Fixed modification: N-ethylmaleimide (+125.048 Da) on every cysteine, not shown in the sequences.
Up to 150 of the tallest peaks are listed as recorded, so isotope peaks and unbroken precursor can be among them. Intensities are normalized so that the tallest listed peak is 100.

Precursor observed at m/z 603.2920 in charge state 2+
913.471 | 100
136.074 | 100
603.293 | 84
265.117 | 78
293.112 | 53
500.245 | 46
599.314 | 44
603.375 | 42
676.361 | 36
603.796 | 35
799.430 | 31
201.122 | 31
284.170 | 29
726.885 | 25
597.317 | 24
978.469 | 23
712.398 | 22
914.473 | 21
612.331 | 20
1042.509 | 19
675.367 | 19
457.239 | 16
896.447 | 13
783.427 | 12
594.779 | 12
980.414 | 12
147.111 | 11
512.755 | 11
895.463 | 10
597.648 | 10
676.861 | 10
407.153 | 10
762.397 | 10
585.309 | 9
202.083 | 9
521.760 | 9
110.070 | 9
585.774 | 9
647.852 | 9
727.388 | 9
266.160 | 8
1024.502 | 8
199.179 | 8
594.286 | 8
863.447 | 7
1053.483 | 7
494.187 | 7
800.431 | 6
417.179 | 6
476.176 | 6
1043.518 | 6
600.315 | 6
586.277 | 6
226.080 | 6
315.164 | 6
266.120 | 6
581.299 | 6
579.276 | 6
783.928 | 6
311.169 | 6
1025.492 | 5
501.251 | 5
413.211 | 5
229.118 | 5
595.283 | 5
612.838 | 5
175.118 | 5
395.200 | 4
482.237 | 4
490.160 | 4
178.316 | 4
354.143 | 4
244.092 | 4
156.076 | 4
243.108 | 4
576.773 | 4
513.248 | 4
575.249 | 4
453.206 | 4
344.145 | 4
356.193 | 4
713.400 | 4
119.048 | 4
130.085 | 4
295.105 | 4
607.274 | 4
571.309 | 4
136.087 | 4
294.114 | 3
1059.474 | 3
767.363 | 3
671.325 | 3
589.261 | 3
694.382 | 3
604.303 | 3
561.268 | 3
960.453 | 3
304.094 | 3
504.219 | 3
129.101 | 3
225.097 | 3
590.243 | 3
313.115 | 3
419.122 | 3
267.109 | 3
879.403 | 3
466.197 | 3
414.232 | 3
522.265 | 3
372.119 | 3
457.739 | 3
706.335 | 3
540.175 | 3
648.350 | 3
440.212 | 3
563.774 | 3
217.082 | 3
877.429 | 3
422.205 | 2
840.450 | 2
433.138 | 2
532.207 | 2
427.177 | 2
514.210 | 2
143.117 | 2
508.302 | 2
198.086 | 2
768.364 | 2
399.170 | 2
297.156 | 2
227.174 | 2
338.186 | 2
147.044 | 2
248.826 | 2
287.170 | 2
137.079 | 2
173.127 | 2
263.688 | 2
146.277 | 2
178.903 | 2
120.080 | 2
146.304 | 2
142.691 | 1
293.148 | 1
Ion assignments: 147.111: y1 +K | 284.170: y2 +H | 413.211: y3 +E | 500.245: y4 +S | 599.314: y5 +V | 712.398: y6 +L | 799.430: y7 +S | 913.471: y8 +N | 457.239: y8^2+ | 1042.509: y9 +E | 521.760: y9^2+ | 293.112: b2 +YE | 407.153: b3 +N | 494.187: b4 +S | 607.274: b5 +L | 706.335: b6 +V | 1059.474: b9 +SEH | 129.101: y1-18 | 130.085: y1-17 | 266.160: y2-18 | 395.200: y3-18 | 482.237: y4-18 | 581.299: y5-18 | 694.382: y6-18 | 895.463: y8-18 | 896.447: y8-17 | 1024.502: y9-18 | 1025.492: y9-17 | 512.755: y9-18^2+ | 513.248: y9-17^2+ | 476.176: b4-18 | 589.261: b5-18 | 590.243: b5-17 | 265.117: a2 | 579.276: a5 | 594.286: parent-18^2+ | 594.779: parent-17^2+ | 603.293: parent^2+ | 173.127: internal SL-28 | 201.122: internal SL | 202.083: internal NS | 217.082: internal SE | 226.080: internal EN-18 | 244.092: internal EN | 267.109: internal EH | 297.156: internal NSL-18 | 315.164: internal NSL | 414.232: internal NSLV | 453.206: internal VSEH | 110.070: imm H | 136.074: imm Y | 137.079: imm Y M+1 | 266.120: a2 M+1 | 294.114: b2 M+1 | 457.739: y8^2+ M+1 | 501.251: y4 M+1 | 522.265: y9^2+ M+1 | 595.283: parent-17^2+ M+1 | 600.315: y5 M+1 | 603.796: parent^2+ M+1 | 604.303: parent^2+ M+2 | 713.400: y6 M+1 | 800.431: y7 M+1 | 914.473: y8 M+1 | 1043.518: y9 M+1
Peptide call: YENSLVSEHK (confident, 99%)
Modifications: none
Elemental formula: C52H80N14O19
Monoisotopic mass: 1204.5724 Da
Backbone bonds with an ion: 9 of 9
Precursor neutral mass: 1204.569 Da
Cleavage: one end was not made by the enzyme
Order not shown by the fragments: none

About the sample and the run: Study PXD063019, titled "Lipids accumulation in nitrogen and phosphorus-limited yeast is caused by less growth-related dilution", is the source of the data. Species listed for the study: Yarrowia lipolytica and Rhodotorula toruloides. Enzymatic digestion was performed using trypsin. Fragmented using HCD.